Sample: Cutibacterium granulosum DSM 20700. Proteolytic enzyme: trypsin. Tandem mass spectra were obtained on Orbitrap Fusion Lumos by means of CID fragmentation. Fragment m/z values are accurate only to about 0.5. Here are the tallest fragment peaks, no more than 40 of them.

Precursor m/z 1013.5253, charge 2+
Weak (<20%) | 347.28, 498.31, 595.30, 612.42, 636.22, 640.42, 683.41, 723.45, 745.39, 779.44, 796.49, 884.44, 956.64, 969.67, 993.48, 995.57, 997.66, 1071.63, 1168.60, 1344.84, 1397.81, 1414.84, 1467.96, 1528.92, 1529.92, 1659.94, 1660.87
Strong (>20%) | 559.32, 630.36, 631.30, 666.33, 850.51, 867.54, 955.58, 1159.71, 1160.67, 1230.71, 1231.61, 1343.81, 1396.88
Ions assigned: 347.28 (y3), 498.31 (b5), 559.32 (y5), 595.30 (b6-NH3), 612.42 (b6), 630.36 (y6), 631.30 (y6 isotope), 666.33 (b7-NH3), 683.41 (b7), 745.39 (y7), 779.44 (b8-NH3), 796.49 (b8), 850.51 (b9-NH3), 867.54 (b9), 955.58 (y9), 956.64 (y9 isotope), 995.57 (y10-NH3), 997.66 (b10-NH3), 1071.63 (b11), 1159.71 (y11), 1160.67 (y11 isotope), 1168.60 (b12), 1230.71 (y12), 1231.61 (y12 isotope), 1343.81 (y13), 1344.84 (y13 isotope), 1396.88 (b14), 1414.84 (y14), 1467.96 (b15), 1528.92 (y15), 1529.92 (y15 isotope), 1659.94 (y16), 1660.87 (y16 isotope)
Leading candidate: PIGVMNALAFGPLDAPDTAR, 99%
Mods: none
Formula: C90H144N24O27S
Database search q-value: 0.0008
Residues the ladder does not order: P1-V4, F10-G11, P16-D17, T18-R20